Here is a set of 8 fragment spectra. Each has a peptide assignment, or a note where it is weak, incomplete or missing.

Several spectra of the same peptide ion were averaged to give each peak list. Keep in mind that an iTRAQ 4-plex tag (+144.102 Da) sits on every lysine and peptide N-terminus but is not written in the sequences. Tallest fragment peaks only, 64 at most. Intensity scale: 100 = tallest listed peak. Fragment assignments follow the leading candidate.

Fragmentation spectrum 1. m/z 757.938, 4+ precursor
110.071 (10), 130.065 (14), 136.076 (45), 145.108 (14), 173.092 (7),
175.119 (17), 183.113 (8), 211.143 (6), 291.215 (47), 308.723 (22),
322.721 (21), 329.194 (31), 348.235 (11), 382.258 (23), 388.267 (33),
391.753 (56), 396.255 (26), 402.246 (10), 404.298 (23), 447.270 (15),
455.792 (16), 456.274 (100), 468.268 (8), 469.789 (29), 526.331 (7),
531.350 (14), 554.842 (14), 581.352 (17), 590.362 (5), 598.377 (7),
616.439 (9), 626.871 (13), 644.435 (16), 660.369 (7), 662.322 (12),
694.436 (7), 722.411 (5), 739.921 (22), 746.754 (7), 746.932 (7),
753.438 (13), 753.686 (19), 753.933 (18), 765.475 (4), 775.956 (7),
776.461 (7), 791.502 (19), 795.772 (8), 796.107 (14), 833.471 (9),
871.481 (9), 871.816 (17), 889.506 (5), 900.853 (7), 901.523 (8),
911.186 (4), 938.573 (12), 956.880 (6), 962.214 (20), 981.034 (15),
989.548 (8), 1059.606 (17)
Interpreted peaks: y8++ (456.274) | y7++ (391.753) | y3 (329.194) | b5++ (469.789) | b4++ (396.255) | y13++ (739.921) | b3++ (322.721) | b4 (791.502) | precursor-NH3++++ (753.686) | precursor-NH3++++ isotope (753.933) | y5-NH3 (581.352) | y1 (175.119) | b16++ (1059.606) | y23+++ isotope (871.816) | b3 (644.435) | y8-H2O++ (447.270) | y18-NH3++ (981.034) | y21+++ isotope (796.107) | b2 (531.350) | intact tag (145.108) | b7++ (554.842) | precursor-H2O++++ (753.438) | y11++ (626.871) | b5 (938.573) | a3 (616.439) | y23+++ (871.481) | y22+++ (833.471) | y4-NH3 (468.268) | y21+++ (795.772) | y18++ (989.548) | b6++ (526.331) | b21+++ (900.853) | b11++ isotope (776.461) | int. AT (173.092) | y6-NH3 (694.436) | b11++ (775.956) | y5 (598.377) | y20+++ (746.754) | b8++ (590.362) | y7-NH3 (765.475)
Possible sequences:
- KNLFFIGATNRPELLDEALLRPGR (99%)
Monoisotopic mass: 3027.7225 Da | Cleavages seen: 15 of 23

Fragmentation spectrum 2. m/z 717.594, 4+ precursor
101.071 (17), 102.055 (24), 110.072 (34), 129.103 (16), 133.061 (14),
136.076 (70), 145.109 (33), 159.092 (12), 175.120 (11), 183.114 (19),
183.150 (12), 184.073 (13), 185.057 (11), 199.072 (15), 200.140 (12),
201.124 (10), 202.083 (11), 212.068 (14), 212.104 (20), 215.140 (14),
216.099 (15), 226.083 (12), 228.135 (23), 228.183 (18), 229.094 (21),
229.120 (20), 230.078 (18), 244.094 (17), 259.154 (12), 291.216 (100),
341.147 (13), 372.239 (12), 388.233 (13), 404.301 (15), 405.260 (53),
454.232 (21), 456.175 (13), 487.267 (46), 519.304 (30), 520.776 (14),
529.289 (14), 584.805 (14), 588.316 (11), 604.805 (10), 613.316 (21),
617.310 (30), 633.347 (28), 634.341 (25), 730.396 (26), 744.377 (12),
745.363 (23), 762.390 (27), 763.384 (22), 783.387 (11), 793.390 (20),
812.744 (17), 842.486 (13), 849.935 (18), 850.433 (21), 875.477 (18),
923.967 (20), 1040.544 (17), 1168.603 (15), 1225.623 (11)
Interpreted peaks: y1 (291.216) | y2 (405.260) | b3 (487.267) | intact tag (145.109) | y3 (519.304) | y4 (633.347) | y5 (762.390) | immonium E (102.055) | y5-NH3 (745.363) | y5 isotope (763.384) | y6 (875.477) | immonium Q (101.071) | b8-H3PO4 (1040.544) | b9-H3PO4 (1168.603) | b6 (842.486) | y2-NH3 (388.233) | int. PNE (341.147) | int. PNED (456.175) | b2 (372.239) | y5-H2O (744.377) | b10-H3PO4 (1225.623)
Possible sequences:
- INDELLT[Phospho]DQGPNEDTLLENNNK (99%)
Monoisotopic mass: 2866.3477 Da | Cleavages seen: 9 of 21

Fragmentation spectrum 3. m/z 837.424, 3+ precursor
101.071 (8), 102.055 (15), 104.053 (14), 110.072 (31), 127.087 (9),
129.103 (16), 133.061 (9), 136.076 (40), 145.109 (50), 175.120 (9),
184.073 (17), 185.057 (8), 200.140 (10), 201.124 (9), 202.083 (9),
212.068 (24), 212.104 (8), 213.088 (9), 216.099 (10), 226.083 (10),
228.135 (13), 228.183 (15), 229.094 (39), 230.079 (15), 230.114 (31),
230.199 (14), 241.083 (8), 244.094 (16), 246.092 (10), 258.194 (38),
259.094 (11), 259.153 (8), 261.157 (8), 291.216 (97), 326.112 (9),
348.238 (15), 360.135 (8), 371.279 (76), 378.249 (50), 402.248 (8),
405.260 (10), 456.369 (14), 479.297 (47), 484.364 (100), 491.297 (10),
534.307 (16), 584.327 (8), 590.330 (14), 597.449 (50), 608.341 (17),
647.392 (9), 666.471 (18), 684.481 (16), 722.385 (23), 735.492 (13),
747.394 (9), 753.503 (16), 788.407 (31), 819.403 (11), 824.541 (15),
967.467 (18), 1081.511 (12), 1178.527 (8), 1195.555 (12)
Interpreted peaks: b3 (484.364) | y1 (291.216) | b2 (371.279) | y2 (378.249) | b4 (597.449) | intact tag (145.109) | y3 (479.297) | int. NN (229.094) | b1 (258.194) | y5 (722.385) | b5-H2O (666.471) | y7 (967.467) | y4 (608.341) | b5 (684.481) | b6-H2O (753.503) | int. NE (244.094) | immonium E (102.055) | b7-H2O (824.541) | a1 (230.199) | immonium M (104.053) | y4-H2O (590.330) | a3 (456.369) | y8 (1081.511) | y9 (1195.555) | y6-NH3 (819.403) | int. NE-CO (216.099) | int. NE-H2O (226.083) | int. NM (246.092) | int. LS (201.124) | int. NNM (360.135) | y9-NH3 (1178.527)
Possible sequences:
- IIILSSANNNMNNMNNETSK (99%)
Monoisotopic mass: 2509.2508 Da | Cleavages seen: 13 of 19

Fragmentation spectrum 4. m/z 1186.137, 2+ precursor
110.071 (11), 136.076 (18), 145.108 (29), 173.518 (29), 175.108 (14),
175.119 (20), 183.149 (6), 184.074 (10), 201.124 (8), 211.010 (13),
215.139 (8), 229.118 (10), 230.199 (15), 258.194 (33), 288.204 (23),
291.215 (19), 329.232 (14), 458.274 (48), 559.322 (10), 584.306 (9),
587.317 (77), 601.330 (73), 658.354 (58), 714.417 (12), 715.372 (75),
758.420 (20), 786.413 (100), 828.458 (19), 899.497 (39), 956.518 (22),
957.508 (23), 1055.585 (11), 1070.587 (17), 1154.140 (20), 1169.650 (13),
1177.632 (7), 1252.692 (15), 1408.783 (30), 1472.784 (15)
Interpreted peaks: b7 (786.413) | b4 (587.317) | b6 (715.372) | y5 (601.330) | b5 (658.354) | b3 (458.274) | b8 (899.497) | b1 (258.194) | y13-CH4SO (1408.783) | intact tag (145.108) | y2 (288.204) | y8 (957.508) | b9 (956.518) | y1 (175.119) | a7 (758.420) | precursor-CH4SO++ (1154.140) | y7 (828.458) | y9 (1070.587) | y11-CH4SO (1252.692) | a1 (230.199) | y13 (1472.784) | b2 (329.232) | y10 (1169.650) | y6 (714.417) | b10 (1055.585) | a4 (559.322) | y5-NH3 (584.306) | precursor-NH3++ (1177.632)
Possible sequences:
- IAEEAGAIGVM[Oxidation]VLENIPSELR (99%)
Monoisotopic mass: 2370.2586 Da | Cleavages seen: 18 of 20 | Taxon: Plasmodium falciparum

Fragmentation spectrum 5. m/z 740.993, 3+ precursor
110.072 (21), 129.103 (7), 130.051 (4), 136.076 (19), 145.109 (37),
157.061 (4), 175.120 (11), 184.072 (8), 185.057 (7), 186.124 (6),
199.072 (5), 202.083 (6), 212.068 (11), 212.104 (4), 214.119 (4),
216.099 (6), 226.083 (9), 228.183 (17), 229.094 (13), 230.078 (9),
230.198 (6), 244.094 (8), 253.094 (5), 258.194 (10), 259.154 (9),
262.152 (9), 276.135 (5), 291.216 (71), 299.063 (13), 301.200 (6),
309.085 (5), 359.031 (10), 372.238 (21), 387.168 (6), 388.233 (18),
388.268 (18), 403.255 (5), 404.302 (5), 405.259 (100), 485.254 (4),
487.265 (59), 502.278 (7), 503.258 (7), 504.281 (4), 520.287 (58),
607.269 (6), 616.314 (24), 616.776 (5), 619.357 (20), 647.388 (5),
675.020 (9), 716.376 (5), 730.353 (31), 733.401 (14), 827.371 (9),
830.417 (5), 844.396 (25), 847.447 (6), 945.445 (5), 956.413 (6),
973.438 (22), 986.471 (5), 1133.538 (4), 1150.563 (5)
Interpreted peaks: y2 (405.259) | y1 (291.216) | b3 (487.265) | y3 (520.287) | intact tag (145.109) | b5 (730.353) | b6 (844.396) | b4 (616.314) | b7 (973.438) | b2 (372.238) | y4 (619.357) | y2-NH3 (388.233) | y5 (733.401) | int. NN (229.094) | b1 (258.194) | int. EN-H2O (226.083) | b6-NH3 (827.371) | int. ND (230.078) | int. EN (244.094) | int. SN-H2O (184.072) | y3-NH3 (503.258) | y3-H2O (502.278) | int. EN-CO (216.099) | int. NV-CO (186.124) | b7-NH3 (956.413) | a1 (230.198) | y6 (847.447) | int. SN (202.083) | y5-NH3 (716.376) | y9-H3PO4 (1150.563) | a7 (945.445) | y6-NH3 (830.417) | int. NV (214.119)
Possible sequences:
- LNDENNEFS[Phospho]SNNVDNK (60%)
- LNDENNEFSS[Phospho]NNVDNK (40%)
The fragments leave the site open.

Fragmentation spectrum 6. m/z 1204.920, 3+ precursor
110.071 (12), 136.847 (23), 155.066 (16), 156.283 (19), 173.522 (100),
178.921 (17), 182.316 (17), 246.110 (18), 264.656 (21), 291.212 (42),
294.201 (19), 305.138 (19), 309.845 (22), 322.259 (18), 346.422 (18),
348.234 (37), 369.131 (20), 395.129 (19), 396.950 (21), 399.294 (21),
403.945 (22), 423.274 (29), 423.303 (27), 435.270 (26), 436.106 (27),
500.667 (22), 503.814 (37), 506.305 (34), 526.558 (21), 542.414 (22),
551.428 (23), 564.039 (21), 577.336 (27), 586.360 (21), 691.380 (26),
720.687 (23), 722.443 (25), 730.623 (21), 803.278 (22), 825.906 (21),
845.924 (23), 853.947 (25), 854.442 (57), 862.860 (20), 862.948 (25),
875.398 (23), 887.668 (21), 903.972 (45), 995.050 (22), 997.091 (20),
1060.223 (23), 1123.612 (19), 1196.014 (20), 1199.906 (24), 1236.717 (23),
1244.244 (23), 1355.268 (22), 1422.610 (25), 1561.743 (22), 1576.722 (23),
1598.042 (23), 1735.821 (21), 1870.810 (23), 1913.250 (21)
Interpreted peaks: b11++ (854.442) | b12++ (903.972) | y1 (291.212) | y2 (348.234) | b5++ (503.814) | y4 (506.305) | y5 (577.336) | y3 (435.270) | y6 (691.380) | b11-NH3++ (845.924) | b7 (1236.717)
Possible sequences:
- KKTTDETENNNVENNEANGDSNANAASGK (90%)
Monoisotopic mass: 3611.7383 Da | Cleavages seen: 10 of 28

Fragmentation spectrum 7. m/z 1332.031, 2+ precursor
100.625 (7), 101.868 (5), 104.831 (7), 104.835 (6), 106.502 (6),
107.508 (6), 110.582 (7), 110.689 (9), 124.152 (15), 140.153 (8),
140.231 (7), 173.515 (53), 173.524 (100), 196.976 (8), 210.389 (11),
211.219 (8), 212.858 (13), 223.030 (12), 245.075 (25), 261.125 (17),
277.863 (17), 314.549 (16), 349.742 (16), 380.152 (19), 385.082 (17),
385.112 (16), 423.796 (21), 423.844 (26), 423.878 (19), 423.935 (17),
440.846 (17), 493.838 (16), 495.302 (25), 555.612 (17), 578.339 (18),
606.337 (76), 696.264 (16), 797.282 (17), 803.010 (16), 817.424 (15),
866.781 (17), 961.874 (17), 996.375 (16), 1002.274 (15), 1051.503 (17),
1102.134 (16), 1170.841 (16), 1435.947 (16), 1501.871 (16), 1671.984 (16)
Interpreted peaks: b4 (606.337) | a4 (578.339) | b7 (817.424)
Possible sequences:
- LYGQPGGPS[Phospho]PQPSGDEDVDS[Phospho]DEL (45%)
- LYGQPGGPS[Phospho]PQPS[Phospho]GDEDVDSDEL (15%)
The fragments leave the site open.

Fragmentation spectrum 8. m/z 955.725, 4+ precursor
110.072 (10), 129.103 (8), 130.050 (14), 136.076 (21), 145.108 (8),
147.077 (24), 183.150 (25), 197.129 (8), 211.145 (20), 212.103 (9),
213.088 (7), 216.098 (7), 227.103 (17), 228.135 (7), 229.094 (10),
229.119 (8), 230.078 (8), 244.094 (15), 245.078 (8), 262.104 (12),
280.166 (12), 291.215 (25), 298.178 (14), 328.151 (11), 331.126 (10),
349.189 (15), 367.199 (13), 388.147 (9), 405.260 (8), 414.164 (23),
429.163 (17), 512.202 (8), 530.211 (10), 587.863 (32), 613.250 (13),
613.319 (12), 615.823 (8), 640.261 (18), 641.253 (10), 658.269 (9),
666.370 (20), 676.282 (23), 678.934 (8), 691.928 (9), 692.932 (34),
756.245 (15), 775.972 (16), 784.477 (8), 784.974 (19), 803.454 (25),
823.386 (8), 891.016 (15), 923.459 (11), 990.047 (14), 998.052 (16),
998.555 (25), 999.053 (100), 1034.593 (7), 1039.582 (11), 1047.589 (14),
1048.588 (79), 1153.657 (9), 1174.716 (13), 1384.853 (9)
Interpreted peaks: b15++ (999.053) | b16++ (1048.588) | b9++ (692.932) | b7++ (587.863) | int. PL-CO (183.150) | b5 (803.454) | y1 (147.077) | int. PL (211.145) | b15+++ (666.370) | b11++ (784.974) | int. PDTD (429.163) | int. PE (227.103) | b11-H2O++ (775.972) | b13++ (891.016) | y6 (756.245) | y2-H2O (244.094) | b15-H2O++ (990.047) | int. LPS (298.178) | y1-NH3 (130.050) | b7 (1174.716) | int. PSPDTD (613.250) | int. LPS-H2O (280.166) | y2 (262.104) | int. PLSSVE (613.319) | int. PET (328.151) | b16-H2O++ (1039.582) | y3-H3PO4 (331.126) | int. NP (212.103) | b9 (1384.853) | b18++ (1153.657) | y6-H3PO4 (658.269) | y2-NH3 (245.078) | int. VE (229.119) | intact tag (145.108) | int. VP (197.129) | int. PD (213.088)
Possible sequences:
- KSPSDVKPLPSPDTDVPLSSVEIENPETS[Phospho]DQ (40%)
- KSPSDVKPLPSPDTDVPLSS[Phospho]VEIENPETSDQ (20%)
- KSPSDVKPLPSPDTDVPLS[Phospho]SVEIENPETSDQ (20%)
- KSPSDVKPLPSPDTDVPLSSVEIENPET[Phospho]SDQ (10%)
The fragments leave the site open.

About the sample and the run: Taxon: Plasmodium falciparum. Fragmentation used: HCD.